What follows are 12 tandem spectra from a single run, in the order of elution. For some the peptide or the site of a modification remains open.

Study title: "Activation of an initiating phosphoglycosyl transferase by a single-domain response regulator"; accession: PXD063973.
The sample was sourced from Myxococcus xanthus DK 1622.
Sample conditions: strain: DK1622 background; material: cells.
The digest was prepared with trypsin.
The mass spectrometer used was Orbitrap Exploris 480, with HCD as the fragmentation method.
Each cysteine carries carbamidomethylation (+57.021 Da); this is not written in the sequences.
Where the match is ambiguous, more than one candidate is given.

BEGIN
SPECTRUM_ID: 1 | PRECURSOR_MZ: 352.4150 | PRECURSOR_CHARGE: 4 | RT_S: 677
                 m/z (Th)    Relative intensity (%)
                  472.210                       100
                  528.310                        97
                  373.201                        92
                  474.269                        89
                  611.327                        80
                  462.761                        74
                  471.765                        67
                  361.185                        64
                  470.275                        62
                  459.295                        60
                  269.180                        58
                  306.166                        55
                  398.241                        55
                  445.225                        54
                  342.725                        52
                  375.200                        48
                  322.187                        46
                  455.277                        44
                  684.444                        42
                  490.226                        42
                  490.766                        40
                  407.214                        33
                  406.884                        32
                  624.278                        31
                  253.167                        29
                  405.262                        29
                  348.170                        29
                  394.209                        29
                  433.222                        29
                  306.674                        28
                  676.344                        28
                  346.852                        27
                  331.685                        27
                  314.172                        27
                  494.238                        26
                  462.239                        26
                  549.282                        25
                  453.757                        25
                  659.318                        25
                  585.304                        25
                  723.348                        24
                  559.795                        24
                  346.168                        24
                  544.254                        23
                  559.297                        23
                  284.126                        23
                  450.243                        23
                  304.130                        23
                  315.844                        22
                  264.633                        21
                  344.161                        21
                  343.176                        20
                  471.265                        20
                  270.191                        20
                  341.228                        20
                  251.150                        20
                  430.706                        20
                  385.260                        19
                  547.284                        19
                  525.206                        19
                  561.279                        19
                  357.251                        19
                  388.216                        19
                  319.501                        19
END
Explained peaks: nothing assigned
Leading candidate: no peptide assigned

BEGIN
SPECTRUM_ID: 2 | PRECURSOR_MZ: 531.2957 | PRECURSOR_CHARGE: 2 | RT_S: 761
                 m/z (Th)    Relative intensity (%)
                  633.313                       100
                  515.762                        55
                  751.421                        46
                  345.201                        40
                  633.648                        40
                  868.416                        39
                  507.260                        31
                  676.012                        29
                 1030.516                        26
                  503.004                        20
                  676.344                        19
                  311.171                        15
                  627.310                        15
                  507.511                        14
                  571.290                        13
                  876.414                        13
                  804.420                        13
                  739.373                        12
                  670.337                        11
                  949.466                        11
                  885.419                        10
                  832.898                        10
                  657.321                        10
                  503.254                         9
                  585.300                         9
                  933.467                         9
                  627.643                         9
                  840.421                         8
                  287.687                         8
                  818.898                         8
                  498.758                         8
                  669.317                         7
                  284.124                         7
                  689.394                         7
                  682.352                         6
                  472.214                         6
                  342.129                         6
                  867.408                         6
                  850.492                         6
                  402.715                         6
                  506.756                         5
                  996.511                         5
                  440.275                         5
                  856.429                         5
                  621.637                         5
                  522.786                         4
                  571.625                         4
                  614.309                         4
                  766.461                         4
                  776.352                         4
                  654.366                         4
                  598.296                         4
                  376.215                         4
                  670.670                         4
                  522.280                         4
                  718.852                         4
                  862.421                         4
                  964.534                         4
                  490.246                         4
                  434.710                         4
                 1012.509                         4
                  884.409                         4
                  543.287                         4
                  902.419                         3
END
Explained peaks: nothing assigned
Leading candidate: unidentified

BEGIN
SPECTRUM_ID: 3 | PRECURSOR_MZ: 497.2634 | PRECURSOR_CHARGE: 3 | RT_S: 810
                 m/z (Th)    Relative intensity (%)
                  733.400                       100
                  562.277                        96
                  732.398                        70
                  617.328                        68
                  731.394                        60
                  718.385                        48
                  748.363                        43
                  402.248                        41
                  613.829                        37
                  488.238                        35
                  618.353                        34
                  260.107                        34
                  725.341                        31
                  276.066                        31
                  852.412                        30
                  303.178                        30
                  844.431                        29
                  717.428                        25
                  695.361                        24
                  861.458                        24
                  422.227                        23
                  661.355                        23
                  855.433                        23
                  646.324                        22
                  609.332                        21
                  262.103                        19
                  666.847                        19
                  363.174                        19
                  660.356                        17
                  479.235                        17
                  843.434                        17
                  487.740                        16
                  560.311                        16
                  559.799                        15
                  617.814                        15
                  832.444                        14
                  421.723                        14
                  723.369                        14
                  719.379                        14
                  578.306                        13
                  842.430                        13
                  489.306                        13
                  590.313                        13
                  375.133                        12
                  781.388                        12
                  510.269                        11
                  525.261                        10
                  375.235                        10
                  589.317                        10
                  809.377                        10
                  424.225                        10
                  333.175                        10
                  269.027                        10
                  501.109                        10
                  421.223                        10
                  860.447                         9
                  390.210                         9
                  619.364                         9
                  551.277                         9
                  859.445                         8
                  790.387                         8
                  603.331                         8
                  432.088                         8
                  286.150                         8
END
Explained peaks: nothing assigned
Leading candidate: none found

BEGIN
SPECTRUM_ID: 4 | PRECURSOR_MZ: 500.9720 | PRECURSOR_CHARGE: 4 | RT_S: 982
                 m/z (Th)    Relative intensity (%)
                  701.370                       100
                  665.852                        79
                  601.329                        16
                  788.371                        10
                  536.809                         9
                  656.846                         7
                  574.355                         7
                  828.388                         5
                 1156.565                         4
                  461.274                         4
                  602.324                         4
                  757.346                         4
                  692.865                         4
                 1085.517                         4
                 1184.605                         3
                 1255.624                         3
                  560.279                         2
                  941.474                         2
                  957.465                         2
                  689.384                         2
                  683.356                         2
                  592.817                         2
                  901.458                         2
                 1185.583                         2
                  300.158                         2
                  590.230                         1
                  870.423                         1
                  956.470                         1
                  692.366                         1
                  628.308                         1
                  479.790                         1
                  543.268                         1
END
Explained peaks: nothing assigned
Leading candidate: unassigned
A peptide near this m/z would explain some peaks: VAEENRLDISQVK (3+, m/z 500.94): b(3) 300.16, y(4) 461.27, y(5) 574.36, y(6) 689.38, b(11) 1255.62

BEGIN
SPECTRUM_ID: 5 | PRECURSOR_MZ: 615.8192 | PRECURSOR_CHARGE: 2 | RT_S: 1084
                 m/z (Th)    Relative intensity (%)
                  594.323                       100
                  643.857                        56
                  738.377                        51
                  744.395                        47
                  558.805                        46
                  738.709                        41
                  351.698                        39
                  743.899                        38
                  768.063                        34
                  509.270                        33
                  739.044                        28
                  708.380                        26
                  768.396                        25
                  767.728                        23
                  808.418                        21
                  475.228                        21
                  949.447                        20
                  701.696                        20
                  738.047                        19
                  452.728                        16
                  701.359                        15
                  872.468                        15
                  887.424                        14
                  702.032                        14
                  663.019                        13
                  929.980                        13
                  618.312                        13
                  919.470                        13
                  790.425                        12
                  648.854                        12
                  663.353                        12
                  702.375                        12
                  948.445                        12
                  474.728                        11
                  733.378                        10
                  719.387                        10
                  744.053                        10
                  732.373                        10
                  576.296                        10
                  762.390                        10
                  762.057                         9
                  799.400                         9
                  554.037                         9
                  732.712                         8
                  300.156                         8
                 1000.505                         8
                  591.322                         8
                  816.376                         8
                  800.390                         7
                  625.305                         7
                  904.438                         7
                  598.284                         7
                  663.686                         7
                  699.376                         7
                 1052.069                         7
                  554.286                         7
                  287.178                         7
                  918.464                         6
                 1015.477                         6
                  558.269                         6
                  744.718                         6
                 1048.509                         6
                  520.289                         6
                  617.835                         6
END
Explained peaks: nothing assigned
Leading candidate: no peptide assigned

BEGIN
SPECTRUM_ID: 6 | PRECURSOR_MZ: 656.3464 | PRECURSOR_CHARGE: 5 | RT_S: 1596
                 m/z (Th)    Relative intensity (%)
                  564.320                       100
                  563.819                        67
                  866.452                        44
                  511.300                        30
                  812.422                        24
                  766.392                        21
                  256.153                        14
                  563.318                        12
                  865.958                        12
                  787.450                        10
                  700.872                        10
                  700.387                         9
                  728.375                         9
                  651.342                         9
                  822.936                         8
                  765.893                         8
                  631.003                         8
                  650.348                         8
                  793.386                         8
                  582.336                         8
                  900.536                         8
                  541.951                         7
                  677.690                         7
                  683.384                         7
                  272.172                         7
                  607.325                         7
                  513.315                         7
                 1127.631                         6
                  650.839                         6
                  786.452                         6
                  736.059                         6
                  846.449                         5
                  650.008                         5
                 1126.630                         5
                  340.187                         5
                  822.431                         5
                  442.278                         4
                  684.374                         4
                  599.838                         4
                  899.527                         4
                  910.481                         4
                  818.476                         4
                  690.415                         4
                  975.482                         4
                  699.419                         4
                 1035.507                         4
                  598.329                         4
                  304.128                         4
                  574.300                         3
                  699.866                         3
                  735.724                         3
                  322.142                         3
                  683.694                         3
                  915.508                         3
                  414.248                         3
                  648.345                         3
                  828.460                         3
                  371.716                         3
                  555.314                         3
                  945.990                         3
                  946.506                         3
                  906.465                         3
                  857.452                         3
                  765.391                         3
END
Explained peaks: nothing assigned
Leading candidate: no reliable match
A peptide near this m/z would explain some peaks: LAPELSSVAGLPR (2+, m/z 655.38): y(2) 272.17, y(4) 442.28, y(5) 513.32, y(7) 699.42, y(8) 786.45, y(9) 899.53

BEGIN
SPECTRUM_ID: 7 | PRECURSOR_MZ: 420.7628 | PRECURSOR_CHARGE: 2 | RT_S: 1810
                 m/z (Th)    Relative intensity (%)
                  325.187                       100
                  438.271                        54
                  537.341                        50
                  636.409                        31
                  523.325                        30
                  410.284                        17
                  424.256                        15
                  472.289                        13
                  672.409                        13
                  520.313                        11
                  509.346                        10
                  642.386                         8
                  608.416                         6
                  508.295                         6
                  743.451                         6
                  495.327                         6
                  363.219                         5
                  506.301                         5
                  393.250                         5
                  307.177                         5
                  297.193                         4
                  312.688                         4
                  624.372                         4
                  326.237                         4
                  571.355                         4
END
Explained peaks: nothing assigned
Leading candidate: unassigned

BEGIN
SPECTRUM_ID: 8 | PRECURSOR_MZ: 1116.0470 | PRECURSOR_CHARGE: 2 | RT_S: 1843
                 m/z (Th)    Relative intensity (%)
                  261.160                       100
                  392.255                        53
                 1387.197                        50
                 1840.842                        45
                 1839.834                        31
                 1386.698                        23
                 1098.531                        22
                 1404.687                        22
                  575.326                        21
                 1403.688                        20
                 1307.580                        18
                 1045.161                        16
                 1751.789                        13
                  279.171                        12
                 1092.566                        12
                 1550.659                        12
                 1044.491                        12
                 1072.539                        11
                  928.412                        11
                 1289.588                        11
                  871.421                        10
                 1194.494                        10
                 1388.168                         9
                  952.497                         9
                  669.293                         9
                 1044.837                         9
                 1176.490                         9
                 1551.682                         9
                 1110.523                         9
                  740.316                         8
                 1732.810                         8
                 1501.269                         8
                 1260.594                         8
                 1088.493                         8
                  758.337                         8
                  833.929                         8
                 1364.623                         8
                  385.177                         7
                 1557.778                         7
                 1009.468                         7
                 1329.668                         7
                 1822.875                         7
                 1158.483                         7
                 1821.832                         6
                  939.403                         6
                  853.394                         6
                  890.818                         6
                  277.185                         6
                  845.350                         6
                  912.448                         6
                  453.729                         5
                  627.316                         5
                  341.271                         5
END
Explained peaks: nothing assigned
Leading candidate: unidentified

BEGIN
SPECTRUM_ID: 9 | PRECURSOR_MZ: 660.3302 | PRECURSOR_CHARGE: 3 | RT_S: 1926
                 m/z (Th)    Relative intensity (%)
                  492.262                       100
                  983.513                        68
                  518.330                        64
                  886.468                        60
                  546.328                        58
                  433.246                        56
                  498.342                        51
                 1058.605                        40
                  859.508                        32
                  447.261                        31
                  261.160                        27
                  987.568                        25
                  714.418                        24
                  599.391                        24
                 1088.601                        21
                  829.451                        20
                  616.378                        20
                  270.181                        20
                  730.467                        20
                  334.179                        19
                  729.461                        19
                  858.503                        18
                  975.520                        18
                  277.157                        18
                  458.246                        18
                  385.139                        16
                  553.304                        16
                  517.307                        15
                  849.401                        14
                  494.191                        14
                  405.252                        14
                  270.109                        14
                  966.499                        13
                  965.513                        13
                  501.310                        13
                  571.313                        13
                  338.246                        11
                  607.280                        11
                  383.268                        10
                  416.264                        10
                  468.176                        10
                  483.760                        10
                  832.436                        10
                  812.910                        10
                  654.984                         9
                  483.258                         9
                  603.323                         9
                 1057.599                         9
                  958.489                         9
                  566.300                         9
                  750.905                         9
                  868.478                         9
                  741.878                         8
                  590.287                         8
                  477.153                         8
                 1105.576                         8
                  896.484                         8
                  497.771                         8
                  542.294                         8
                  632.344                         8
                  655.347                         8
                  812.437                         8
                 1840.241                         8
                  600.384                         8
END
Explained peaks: nothing assigned
Leading candidate: no peptide assigned
A peptide near this m/z would explain some peaks: LFAQELVTGLAR (2+, m/z 659.38): b(2) 261.16, y(4) 416.26, y(5) 517.31, y(6) 616.38, y(7) 729.46, y(8) 858.50, y(10) 1057.60

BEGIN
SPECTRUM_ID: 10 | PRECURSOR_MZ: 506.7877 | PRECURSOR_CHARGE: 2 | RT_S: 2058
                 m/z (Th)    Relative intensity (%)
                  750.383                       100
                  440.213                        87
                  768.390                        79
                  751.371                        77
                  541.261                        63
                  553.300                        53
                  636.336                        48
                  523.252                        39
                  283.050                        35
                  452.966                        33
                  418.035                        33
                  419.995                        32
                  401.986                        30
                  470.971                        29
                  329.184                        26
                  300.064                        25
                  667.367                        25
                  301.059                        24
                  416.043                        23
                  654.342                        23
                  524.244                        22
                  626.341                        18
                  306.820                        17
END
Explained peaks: nothing assigned
Leading candidate: unidentified

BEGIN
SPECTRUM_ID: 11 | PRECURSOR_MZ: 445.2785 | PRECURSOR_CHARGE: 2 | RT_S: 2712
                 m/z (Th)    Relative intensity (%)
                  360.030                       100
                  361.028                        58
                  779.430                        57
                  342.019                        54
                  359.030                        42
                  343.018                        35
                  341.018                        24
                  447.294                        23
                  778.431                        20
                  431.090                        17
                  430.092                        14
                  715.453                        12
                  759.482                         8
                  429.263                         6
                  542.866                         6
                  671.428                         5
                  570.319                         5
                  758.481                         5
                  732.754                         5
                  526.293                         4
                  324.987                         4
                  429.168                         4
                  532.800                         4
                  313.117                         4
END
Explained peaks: nothing assigned
Leading candidate: unidentified

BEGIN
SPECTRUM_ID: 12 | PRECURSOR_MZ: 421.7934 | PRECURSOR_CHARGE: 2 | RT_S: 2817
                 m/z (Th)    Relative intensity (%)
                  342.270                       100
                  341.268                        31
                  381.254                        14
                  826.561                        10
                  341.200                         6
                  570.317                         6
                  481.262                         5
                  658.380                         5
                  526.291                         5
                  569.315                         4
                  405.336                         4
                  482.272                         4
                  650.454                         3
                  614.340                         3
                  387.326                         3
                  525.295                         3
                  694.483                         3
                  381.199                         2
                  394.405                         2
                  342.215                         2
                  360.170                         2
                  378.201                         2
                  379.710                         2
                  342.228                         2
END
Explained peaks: nothing assigned
Leading candidate: unidentified